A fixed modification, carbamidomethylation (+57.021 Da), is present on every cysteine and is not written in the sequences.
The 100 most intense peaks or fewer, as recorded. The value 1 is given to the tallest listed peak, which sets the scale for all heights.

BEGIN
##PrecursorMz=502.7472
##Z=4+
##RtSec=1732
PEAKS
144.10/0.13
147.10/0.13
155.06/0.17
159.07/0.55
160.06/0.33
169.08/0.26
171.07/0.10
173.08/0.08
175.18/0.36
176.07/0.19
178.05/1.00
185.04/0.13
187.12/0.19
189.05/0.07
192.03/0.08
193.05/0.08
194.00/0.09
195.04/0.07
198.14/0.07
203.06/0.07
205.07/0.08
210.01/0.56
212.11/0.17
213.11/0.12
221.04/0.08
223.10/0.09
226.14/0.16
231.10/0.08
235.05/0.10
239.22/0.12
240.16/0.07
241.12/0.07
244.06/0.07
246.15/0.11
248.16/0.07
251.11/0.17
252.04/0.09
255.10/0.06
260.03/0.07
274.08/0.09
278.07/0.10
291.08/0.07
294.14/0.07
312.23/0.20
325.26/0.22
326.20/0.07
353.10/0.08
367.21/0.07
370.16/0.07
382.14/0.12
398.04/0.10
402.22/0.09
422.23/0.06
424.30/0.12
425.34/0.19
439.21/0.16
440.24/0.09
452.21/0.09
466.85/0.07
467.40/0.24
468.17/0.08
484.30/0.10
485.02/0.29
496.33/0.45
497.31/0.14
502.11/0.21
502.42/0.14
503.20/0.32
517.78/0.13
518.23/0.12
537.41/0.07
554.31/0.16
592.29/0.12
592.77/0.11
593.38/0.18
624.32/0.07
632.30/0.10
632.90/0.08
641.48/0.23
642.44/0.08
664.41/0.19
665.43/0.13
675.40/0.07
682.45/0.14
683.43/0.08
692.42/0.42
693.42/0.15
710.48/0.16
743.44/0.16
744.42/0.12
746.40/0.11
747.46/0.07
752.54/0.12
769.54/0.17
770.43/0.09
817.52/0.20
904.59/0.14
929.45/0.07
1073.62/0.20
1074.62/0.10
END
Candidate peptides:
- EEVRPVPQGSCQSELHR (prob. 0.99)
PTMs: only the fixed ones
Precursor error: +0.2 ppm
Share of listed intensity explained: 23%
Cleavages seen: 9 of 16
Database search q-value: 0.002
Residues whose order the peaks leave open: E1-V6, P7-Q8, G9-S10
Annotation:
  496.33 b4-H2O
  692.42 b6-H2O
  175.18 y1
  641.48 y5
  1073.62 y9
  312.23 y2
  425.34 y3
  593.38 b5-H2O
  769.54 y6
  554.31 y4
  710.48 b6
  682.45 a6
  1074.62 y9 M+1
  770.43 y6 M+1
  642.44 y5 M+1
  241.12 b2-H2O
  624.32 y5-NH3
  675.40 b12-H2O++
  929.45 y7

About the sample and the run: For digestion, trypsin was used. Fragmentation was done with HCD. Low-resolution MS/MS; allow 0.5 m/z on fragment masses.